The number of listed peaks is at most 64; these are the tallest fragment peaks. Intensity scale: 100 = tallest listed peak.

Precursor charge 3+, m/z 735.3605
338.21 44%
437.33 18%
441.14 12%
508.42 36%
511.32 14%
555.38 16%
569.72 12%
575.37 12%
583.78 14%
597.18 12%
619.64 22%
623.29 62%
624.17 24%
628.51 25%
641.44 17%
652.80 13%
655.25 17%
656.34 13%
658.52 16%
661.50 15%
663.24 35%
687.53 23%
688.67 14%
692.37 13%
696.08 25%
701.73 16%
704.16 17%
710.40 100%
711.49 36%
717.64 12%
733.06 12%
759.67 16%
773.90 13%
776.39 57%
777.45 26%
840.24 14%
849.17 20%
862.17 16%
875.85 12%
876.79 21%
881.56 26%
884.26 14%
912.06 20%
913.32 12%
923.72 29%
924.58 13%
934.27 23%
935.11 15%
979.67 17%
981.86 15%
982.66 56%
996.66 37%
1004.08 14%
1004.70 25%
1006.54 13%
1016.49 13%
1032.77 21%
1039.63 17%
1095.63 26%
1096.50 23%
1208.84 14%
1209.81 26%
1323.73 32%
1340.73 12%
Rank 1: TPPFGYLFDGLDK[Carbamyl]SDAVYR - very likely
Elemental formula: C102H146N24O31; Precursor error: +0.5 ppm; Share of listed intensity explained: 50%; Backbone bonds with an ion: 12 of 18; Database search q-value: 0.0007
Annotated peaks:
y2 338.21
y3 437.33
y4 508.42
y5 623.29
y6 710.40
y8 996.66
y9^2+ 555.38
y10^2+ 583.78
y11^2+ 641.44
b6 663.24
b7 776.39
b8 923.72
b10 1095.63
b11 1208.84
b12 1323.73
b15^2+ 849.17
b17^2+ 934.27
y6-H2O 692.37
y7 or y15^2+ 881.56
y5 13C 624.17
y6 13C 711.49
b7 13C 777.45
b8 13C 924.58

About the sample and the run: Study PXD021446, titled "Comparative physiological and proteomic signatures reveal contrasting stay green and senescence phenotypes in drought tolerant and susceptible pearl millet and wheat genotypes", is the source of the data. Species in the dataset: Triticum aestivum and [Pennisetum] glaucum subsp. monodii. SDS/phenol protein extraction, SDS-PAGE pre-fractionation, in-gel trypsin digestion; 1 µg peptides on EASY-Spray C18 50 cm column, 90 min gradient, nESI-MS/MS on LTQ Orbitrap Elite, top-20 CID data-dependent acquisition; NSAF label-free quantification. Experimental condition: extract: total protein, SDS-PAGE pre-fractionated, in-gel tryptic digest. Protein cleavage by trypsin. MS2 spectra: CID, acquired on LTQ Orbitrap Elite. Expect fragment mass errors of up to 0.5 m/z.